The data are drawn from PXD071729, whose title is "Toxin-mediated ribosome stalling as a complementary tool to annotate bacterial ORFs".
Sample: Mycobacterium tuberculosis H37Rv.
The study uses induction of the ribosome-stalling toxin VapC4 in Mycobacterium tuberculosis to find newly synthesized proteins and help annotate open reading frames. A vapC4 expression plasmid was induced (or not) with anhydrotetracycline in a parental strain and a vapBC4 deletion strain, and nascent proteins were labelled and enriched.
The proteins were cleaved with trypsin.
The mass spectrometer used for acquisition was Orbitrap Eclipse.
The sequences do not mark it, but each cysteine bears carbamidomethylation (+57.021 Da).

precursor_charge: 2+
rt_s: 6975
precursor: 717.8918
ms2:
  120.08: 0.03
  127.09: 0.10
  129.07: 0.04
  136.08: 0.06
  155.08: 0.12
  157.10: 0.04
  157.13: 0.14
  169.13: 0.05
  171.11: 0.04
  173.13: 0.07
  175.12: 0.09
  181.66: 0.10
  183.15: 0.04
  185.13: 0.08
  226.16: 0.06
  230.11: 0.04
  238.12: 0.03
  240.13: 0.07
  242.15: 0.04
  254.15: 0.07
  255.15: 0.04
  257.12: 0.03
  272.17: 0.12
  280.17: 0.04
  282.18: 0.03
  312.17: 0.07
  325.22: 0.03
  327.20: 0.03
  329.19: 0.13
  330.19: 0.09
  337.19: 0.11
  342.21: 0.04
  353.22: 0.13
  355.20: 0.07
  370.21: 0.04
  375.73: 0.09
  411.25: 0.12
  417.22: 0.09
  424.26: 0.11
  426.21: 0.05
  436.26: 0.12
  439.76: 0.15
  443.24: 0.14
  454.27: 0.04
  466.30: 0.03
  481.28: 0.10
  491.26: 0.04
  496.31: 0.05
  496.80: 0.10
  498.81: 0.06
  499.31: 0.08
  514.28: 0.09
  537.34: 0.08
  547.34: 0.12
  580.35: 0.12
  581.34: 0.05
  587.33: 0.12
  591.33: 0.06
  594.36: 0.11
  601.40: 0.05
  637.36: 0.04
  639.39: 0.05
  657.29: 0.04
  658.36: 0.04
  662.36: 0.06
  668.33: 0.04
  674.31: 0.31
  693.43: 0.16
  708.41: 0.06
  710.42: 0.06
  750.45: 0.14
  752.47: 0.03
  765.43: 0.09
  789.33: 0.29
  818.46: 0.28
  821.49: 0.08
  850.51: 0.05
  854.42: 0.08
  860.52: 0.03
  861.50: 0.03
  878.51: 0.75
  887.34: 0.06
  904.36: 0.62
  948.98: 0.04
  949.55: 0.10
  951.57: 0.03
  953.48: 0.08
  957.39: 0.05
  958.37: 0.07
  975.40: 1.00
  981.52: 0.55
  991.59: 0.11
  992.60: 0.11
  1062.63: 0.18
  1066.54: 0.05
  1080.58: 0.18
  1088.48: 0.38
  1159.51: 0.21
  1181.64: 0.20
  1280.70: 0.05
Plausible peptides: {"GPVTVYGVDKFPR": "99%"}
Elemental formula: C67H103N17O18
Precursor mass error: +1.6 ppm
Explained intensity: 23%
Protein's organism: Mycobacterium tuberculosis
Neutral mass: 1433.769 Da
Ion assignments: y8 = 981.52; y7 = 818.46; y10 = 1181.64; y9 = 1080.58; b2 = 155.08; y4 = 547.34; y2 = 272.17; b5-H2O = 436.26; b4-H2O = 337.19; a2 = 127.09; y1 = 175.12; b4 = 355.20; b3 = 254.15; immonium Y = 136.08; y5 = 662.36; a3 = 226.16; y11 = 1280.70; y8++ = 491.26; y2-NH3 = 255.15; b5 = 454.27; immonium F = 120.08; a4 = 327.20
Probably co-isolated: IPAALAGVGAGLAIADDCANGPR, 3+, precursor 717.37. Ions: b3 = 282.18; y3 = 329.19; b4 = 353.22; y4 = 443.24; y5 = 514.28; b6 = 537.34; b7 = 594.36; y6 = 674.31; b8 = 693.43; b9 = 750.45; y7 = 789.33; b10 = 821.49; b11 = 878.51; y8 = 904.36; y9 = 975.40; b12 = 991.59; b13 = 1062.63; y10 = 1088.48; y11 = 1159.51